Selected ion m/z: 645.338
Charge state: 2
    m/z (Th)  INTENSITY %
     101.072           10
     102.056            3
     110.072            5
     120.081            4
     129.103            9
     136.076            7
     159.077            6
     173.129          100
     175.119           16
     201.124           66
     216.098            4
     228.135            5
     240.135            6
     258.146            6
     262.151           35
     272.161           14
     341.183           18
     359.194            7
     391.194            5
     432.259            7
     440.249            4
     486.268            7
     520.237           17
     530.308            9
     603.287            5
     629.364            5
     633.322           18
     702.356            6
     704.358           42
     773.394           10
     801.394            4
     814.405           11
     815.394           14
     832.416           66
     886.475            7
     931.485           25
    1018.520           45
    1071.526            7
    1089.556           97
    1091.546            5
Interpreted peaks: 101.072 imm Q; 102.056 imm E; 159.077 internal-AS; 173.129 a2; 175.119 y1; 201.124 b2; 228.135 internal-VQ; 240.135 internal-VAS-H2O; 258.146 internal-VAS; 262.151 y2; 272.161 b3; 341.183 b4-H2O; 359.194 b4; 391.194 y3; 440.249 b5-H2O; 520.237 y4; 633.322 y5; 704.358 y6; 814.405 y7-H2O; 815.394 y7-NH3; 832.416 y7; 931.485 y8; 1018.520 y9; 1089.556 y10
Best match: TVASVQAIEESR, probability 0.99
Mods: none
Monoisotopic mass: 1288.6623 Da
Explained intensity: 86%
Backbone bonds with an ion: 10 of 11
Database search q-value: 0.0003
Order not shown by the fragments: T1-V2

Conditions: The sample originates from Enterobacter cloacae. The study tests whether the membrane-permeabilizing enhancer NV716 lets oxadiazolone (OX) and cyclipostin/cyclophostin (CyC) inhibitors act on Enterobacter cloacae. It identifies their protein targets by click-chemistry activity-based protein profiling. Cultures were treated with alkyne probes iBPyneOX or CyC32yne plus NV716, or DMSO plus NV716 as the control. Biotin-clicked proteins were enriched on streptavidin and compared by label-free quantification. Sample conditions: strain: ATCC 23355; material: cell lysate; extract: streptavidin enrichment of click-labelled proteins. Peptides were produced with trypsin as the protease. Data acquired on Q Exactive Plus. These are deconvoluted peaks, so an ion of higher charge, the precursor included, can appear at its 1+ m/z.